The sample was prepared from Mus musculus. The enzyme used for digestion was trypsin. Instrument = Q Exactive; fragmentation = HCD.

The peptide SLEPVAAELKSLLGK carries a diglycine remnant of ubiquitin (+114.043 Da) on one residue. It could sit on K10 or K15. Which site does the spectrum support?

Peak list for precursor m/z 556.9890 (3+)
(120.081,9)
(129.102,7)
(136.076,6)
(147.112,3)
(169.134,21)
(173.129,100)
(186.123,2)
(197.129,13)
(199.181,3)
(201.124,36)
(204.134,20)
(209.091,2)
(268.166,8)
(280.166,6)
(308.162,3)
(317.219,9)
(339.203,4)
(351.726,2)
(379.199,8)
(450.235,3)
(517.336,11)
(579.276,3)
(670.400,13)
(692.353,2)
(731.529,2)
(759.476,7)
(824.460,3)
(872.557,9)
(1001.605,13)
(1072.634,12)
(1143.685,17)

The modification sits at K10, so the peptide is SLEPVAAELK(gg)SLLGK. Agreement with y(2) at 204.134, y(3) at 317.219 and y(5) at 517.336 is found for K10 but not for K15.

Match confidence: 99%
Peak annotations: 173.129 [a(2)], 201.124 [b(2)], 169.134 [int PV-CO], 204.134 [y(2)], 1143.685 [y(10)], 670.400 [y(12)^2], 197.129 [int PV], 1001.605 [y(8)], 1072.634 [y(9)], 517.336 [y(5)], 317.219 [y(3)], 872.557 [y(7)], 268.166 [int PVA], 759.476 [y(6)], 129.102 [y(1)-H2O], 339.203 [int PVAA], 147.112 [y(1)], 186.123 [y(2)-H2O]